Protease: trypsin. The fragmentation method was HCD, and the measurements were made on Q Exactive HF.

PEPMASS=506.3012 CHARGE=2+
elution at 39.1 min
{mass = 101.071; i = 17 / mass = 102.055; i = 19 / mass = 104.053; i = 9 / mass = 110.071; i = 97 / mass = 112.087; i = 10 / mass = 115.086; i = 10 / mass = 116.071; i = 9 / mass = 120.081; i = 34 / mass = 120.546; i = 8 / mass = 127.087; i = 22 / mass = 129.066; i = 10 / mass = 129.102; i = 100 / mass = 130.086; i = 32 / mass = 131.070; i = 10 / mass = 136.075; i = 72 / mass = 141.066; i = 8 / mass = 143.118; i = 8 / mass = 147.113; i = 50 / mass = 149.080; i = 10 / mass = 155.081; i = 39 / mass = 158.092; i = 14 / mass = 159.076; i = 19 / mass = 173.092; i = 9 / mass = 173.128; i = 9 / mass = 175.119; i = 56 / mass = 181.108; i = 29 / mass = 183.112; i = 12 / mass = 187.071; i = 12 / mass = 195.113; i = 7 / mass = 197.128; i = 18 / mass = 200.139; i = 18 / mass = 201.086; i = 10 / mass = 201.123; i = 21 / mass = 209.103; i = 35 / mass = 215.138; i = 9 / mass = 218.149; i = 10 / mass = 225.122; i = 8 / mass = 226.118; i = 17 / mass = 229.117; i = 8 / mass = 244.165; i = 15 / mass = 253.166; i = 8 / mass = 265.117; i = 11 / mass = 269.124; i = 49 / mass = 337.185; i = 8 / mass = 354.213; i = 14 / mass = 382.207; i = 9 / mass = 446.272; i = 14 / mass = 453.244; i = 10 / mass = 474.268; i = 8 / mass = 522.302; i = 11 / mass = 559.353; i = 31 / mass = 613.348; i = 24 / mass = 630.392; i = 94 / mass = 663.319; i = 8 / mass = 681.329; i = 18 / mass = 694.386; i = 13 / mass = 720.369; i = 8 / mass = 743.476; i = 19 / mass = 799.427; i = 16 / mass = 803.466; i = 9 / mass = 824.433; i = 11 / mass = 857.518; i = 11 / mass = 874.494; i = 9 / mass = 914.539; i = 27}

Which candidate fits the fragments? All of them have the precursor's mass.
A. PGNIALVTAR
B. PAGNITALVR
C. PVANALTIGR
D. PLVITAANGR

The answer is PGNIALVTAR, option A. Counting the matched b and y ions gives 11 for A, 5 for B, 8 for C and 2 for D.

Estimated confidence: 99%
Interpreted peaks:
175.119 → y1
446.272 → y4
559.353 → y5
630.392 → y6
743.476 → y7
857.518 → y8
914.539 → y9
155.081 → b2
269.124 → b3
382.207 → b4
453.244 → b5
158.092 → y1-NH3
127.087 → a2
354.213 → a4
112.087 → Imm-R-NH3